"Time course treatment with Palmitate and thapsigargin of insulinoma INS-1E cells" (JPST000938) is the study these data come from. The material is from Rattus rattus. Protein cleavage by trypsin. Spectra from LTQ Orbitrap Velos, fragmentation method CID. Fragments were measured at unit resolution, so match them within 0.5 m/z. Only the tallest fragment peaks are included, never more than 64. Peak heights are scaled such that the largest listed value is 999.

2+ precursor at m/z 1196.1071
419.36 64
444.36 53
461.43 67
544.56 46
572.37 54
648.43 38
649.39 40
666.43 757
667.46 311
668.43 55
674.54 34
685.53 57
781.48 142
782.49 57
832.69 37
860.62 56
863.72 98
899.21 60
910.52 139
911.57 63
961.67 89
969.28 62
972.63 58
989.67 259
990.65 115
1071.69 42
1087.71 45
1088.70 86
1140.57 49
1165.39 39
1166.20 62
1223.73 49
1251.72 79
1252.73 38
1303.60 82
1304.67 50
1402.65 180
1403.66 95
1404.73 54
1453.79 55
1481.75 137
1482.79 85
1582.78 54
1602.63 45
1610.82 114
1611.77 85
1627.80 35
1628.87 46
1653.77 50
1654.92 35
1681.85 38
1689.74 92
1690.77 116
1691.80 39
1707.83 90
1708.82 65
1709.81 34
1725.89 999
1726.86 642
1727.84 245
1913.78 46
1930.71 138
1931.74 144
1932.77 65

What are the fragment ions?
419.36  y3-H2O
461.43  b1
572.37  b3-NH3
648.43  y6-H2O
649.39  y6-NH3
666.43  y6
667.46  y6+i
674.54  a4
685.53  b4-NH3
781.48  y7
782.49  y7+i
832.69  a6
860.62  b6
863.72  b13²⁺
910.52  y8
911.57  y8+i
961.67  a7
972.63  b7-NH3
989.67  b7
990.65  b7+i
1071.69  b8-NH3
1088.70  b8
1140.57  y10
1223.73  a9
1251.72  b9
1252.73  b9+i
1303.60  y11
1304.67  y11+i
1402.65  y12
1403.66  y12+i
1453.79  a11
1481.75  b11
1482.79  b11+i
1582.78  a12
1602.63  y14
1610.82  b12
1611.77  b12+i
1689.74  y15
1690.77  y15+i
1707.83  b13-H2O
1725.89  b13
1726.86  b13+i

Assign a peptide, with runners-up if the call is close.
(+304.21)-RGAISAEVYTEEDAASYVR (secure, 99%)

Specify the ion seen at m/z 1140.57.
m/z 1140.57, ion y10, the last 10 residues (TEEDAASYVR), charge 1+.

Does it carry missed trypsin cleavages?
The sequence shows 1: after R1.

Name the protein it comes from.
cAMP-dependent protein kinase type I-alpha regulatory subunit (Prkar1a, P09456, Rattus norvegicus), residues 97 to 115.

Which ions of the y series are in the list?
y6, y7, y8, y10, y11, y12, y14 and y15.